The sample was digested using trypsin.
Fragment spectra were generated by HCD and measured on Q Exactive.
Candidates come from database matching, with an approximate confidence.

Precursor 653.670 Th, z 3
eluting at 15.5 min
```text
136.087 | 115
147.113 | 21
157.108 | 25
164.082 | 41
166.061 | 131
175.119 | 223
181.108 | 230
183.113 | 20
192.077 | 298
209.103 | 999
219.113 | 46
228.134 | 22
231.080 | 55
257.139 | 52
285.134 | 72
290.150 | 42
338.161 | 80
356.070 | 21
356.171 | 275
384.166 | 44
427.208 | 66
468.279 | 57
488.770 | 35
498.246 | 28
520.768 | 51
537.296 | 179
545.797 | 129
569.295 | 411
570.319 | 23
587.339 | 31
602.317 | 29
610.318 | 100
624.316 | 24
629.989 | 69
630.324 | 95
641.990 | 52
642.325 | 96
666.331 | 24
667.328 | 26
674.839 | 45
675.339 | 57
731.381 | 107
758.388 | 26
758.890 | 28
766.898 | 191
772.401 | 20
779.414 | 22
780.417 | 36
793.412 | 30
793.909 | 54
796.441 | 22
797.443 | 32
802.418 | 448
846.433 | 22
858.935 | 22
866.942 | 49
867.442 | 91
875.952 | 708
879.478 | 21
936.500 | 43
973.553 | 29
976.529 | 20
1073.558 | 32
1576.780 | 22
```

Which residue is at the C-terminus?
R, that is, arginine.

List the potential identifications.
AHFAAIEEHGVISEHRR (almost certain, 99%)

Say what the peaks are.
{"b2": 209.10, "y15(2+)": 875.95, "y14(2+)": 802.42, "b3": 356.17, "a2": 181.11, "y1": 175.12, "y13(2+)": 766.90, "y9(2+)": 545.80, "y12(2+)": 731.38, "y10(2+)": 610.32, "y16(3+) iso1": 630.32, "y15-NH3(2+)": 867.44, "b3-H2O": 338.16, "int. HF": 285.13, "y16(3+)": 629.99, "b4": 427.21, "y11(2+) iso1": 675.34, "y3": 468.28, "y14-NH3(2+)": 793.91, "int. HF-CO": 257.14, "y15-H2O(2+)": 866.94, "int. FA": 219.11, "y11(2+)": 674.84, "y8-NH3": 936.50, "int. FAA": 290.15, "y6-NH3": 780.42, "y6": 797.44, "y9-NH3": 1073.56, "y14-H2O(2+)": 793.41, "b5": 498.25, "y13-NH3(2+) iso1": 758.89, "y5-NH3": 667.33, "y13-NH3(2+)": 758.39, "y1-H2O": 157.11, "y7-NH3": 879.48}